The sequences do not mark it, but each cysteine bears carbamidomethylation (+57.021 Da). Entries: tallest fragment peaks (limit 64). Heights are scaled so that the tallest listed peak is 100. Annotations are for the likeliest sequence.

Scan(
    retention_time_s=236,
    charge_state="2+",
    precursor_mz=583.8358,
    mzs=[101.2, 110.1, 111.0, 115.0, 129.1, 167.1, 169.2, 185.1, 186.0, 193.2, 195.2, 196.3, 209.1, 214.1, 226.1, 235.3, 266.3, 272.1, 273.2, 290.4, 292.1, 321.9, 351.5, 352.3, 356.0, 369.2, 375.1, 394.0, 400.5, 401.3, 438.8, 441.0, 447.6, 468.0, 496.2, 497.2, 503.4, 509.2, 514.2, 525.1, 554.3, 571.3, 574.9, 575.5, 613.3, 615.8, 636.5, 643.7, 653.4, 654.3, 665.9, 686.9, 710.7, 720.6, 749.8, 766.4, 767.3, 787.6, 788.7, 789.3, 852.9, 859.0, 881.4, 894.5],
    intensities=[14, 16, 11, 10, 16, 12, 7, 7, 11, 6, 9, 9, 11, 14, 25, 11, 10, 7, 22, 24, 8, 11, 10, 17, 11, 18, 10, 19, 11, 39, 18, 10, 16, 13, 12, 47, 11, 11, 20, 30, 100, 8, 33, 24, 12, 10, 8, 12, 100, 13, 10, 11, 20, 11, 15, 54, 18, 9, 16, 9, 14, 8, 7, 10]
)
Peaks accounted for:
  497.2 y4
  554.3 y5 +G
  653.4 y6 +V
  766.4 y7 +I
  894.5 y8 +Q
  273.2 b3 +SGQ
  401.3 b4 +Q
  514.2 b5 +I
  613.3 b6 +V
  496.2 b5-H2O
  574.9 precursor-H2O++
  654.3 y6 M+1
Possible sequences:
  SGQQIVGPPRK 0.99
Mods: none
Precursor mass error: +0.2 ppm
Intensity explained: 41%
Backbone bonds with an ion: 5 of 10
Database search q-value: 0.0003
Observed mass: 1165.657 Da

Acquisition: Digestion protease: trypsin. Data acquired on Orbitrap Fusion Lumos. Fragment tolerance: 0.5 m/z.